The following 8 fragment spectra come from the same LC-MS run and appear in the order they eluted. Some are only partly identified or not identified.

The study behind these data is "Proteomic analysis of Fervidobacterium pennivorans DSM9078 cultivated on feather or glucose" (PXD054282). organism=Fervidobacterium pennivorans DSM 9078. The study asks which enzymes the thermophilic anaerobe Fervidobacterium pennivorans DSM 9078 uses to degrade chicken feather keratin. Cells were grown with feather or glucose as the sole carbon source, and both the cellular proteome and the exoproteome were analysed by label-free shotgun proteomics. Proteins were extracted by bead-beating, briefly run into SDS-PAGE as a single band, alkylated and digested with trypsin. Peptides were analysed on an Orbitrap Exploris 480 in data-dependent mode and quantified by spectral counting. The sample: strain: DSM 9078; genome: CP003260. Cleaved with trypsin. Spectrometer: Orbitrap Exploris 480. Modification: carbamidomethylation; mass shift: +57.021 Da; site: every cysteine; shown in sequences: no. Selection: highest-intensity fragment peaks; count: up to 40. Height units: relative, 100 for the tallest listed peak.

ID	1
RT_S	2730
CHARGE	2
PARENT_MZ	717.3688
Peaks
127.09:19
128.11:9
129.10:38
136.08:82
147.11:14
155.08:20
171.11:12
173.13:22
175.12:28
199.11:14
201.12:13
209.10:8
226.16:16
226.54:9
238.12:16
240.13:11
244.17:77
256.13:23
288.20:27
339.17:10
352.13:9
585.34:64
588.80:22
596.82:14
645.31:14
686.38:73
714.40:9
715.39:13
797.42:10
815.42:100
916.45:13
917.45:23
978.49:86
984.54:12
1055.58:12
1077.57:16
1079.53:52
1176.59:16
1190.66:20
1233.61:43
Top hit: VTGPTYETPAEIR (99%)
Modifications: none | From protein: Purine nucleoside phosphorylase (Ferpe_0787, H9UBL1) | Specificity: one end was not made by the enzyme | Order not shown by the fragments: V1-T2, P9-E11
Ion assignments:
y7+	815.42
y8+	978.49
Y immonium	136.08
y6+	686.38
y5+	585.34
y9+	1079.53
y11+	1233.61
y1+	175.12
y2+	288.20
TGP internal	256.13
a2+	173.13
y10++	588.80
GP internal	155.08
GP-CO internal	127.09
TGP-H2O internal	238.12
y10+	1176.59
PT internal	199.11
b2+	201.12
PT-CO internal	171.11
b3-H2O+	240.13
y7-H2O+	797.42

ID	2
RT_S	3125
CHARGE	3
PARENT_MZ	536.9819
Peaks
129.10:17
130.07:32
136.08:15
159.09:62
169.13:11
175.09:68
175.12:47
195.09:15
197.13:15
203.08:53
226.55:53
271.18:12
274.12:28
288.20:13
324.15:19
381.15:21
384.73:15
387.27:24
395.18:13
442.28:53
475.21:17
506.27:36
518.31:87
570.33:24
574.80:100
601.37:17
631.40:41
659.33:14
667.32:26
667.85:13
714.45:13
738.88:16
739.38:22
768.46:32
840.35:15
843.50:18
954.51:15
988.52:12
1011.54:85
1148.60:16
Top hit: AKEIGAPVELVQQVK (85%)
Modifications: none | From protein: Pyridoxal 5'-phosphate synthase subunit PdxS (pdxS, H9UEX8) | Specificity: one end was not made by the enzyme | Order not shown by the fragments: A1-A6, P7-V8, V11-K15
Ion assignments:
b6+	570.33
y7+	843.50
y1-H2O+	129.10
y5+	601.37
y6+	714.45

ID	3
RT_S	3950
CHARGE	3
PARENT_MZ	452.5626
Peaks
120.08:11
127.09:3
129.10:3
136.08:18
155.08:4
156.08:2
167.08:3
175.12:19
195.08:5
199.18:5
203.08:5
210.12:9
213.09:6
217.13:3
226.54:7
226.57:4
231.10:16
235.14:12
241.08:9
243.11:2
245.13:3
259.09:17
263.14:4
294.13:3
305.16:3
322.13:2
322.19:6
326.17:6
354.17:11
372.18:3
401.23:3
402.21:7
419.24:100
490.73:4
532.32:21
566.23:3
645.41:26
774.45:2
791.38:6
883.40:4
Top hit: YVLPGFIDAHSH (85%)
Modifications: none | From protein: Amidohydrolase, imidazolonepropionase (Ferpe_0662, H9UB97) | Specificity: one end was not made by the enzyme | Order not shown by the fragments: Y1-V2, G5-I7, D8-H10
Ion assignments:
Y immonium	136.08
a2+	235.14
F immonium	120.08
b2+	263.14
y8+	883.40
y9++	490.73
b2-H2O+	245.13
y5+	566.23
y1+	156.08
y2+	243.11

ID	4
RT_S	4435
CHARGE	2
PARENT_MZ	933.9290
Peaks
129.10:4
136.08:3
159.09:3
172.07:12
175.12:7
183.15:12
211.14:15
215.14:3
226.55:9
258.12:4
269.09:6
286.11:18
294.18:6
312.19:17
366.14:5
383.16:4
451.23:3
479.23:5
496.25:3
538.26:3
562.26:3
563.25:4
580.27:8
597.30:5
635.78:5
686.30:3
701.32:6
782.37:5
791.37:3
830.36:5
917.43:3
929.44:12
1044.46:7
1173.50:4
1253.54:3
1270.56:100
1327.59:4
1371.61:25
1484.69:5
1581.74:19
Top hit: NGNPLTPEDVEYSFER (99%)
Modifications: none | From protein: ABC-type dipeptide transport system, periplasmic component (Ferpe_0761, H9UBI5) | Specificity: one end was not made by the enzyme | Order not shown by the fragments: N1-G2, F14-E15
Ion assignments:
y10+	1270.56
y11+	1371.61
y13+	1581.74
b3+	286.11
PLT internal	312.19
PL internal	211.14
y7+	929.44
b2+	172.07
PL-CO internal	183.15
b6-NH3+	580.27
y1+	175.12
y8+	1044.46
PLT-H2O internal	294.18
y5+	701.32
b3-NH3+	269.09
b5-NH3+	479.23
y6+	830.36
b4-NH3+	366.14
y13-H2O++	782.37
y10++	635.78
b6+	597.30
y12+	1484.69
y9+	1173.50
a3+	258.12
b4+	383.16
y11++	686.30
y3+	451.23
Y immonium	136.08
LT internal	215.14
y10-NH3+	1253.54
y13++	791.37
y4+	538.26
b5+	496.25

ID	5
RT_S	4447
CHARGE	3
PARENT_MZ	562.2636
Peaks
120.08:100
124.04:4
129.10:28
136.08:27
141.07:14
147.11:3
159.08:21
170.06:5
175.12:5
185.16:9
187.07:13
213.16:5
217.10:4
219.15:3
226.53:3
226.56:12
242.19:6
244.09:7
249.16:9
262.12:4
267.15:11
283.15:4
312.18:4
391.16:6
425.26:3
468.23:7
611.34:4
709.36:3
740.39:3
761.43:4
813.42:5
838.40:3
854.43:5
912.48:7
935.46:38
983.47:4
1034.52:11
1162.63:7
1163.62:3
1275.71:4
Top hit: IYFDYENEWIHR (95%)
Modifications: none | From protein: Beta-galactosidase (Ferpe_0848, H9UBS1) | Specificity: one end was not made by the enzyme | Order not shown by the fragments: I1-Y5
Ion assignments:
F immonium	120.08
Y immonium	136.08
a2+	249.16
y1+	175.12
y6+	854.43
y2+	312.18
y4+	611.34
y7+	983.47
y5+	740.39
y3+	425.26

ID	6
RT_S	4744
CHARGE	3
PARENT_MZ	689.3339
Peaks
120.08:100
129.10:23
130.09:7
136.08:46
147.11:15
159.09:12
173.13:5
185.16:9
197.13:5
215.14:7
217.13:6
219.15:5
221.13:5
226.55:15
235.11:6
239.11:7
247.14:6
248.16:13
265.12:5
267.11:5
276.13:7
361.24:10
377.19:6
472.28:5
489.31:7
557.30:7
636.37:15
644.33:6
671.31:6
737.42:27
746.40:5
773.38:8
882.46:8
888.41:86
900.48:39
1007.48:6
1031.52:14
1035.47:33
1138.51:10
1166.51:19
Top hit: GREITSEDFMYTFQLTK (99%)
Modifications: none | From protein: ABC-type dipeptide transport system, periplasmic component (Ferpe_0409, H9UAK6) | Specificity: one end was not made by the enzyme | Order not shown by the fragments: G1-T5
Ion assignments:
F immonium	120.08
b8+	888.41
Y immonium	136.08
y7+	900.48
b9+	1035.47
y6+	737.42
y1-H2O+	129.10
b10+	1166.51
y1+	147.11
y5+	636.37
y8+	1031.52
y2+	248.16
a10+	1138.51
y3+	361.24
b7+	773.38
y1-NH3+	130.09
FQ internal	276.13
b5+	557.30
IT internal	215.14
y4+	489.31
a9+	1007.48
b6+	644.33
YT internal	265.12
y4-NH3+	472.28
IT-H2O internal	197.13

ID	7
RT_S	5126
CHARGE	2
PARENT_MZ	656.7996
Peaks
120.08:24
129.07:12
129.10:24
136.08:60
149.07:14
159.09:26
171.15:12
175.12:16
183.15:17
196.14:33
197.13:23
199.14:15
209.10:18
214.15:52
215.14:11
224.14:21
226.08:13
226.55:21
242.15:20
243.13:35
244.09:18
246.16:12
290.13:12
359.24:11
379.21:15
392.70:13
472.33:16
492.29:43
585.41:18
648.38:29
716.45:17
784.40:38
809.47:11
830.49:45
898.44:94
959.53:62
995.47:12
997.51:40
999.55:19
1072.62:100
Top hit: WMMMCELIAK (55%)
Ion assignments:
W immonium	159.09
y1-H2O+	129.10
a2+	290.13
y8+	995.47

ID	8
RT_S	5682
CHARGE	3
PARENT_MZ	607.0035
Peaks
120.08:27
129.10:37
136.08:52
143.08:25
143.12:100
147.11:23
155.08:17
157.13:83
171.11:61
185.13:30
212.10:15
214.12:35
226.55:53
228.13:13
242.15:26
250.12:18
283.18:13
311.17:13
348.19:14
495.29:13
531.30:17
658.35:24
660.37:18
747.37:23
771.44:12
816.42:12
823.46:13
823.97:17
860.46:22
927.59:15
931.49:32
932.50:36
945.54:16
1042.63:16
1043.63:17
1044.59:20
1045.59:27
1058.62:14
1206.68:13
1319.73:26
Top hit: AINYDALIQEVLKGSGK (90%)
Modifications: none | From protein: ABC-type dipeptide transport system, periplasmic component (Ferpe_0304, H9UAA2) | Specificity: one end was not made by the enzyme | Order not shown by the fragments: A1-I2, N3-L7, Q9-K13, G14-G16
Ion assignments:
a2+	157.13
Y immonium	136.08
y1-H2O+	129.10
b2+	185.13
y1+	147.11
y9+	945.54
y4+	348.19
y10+	1058.62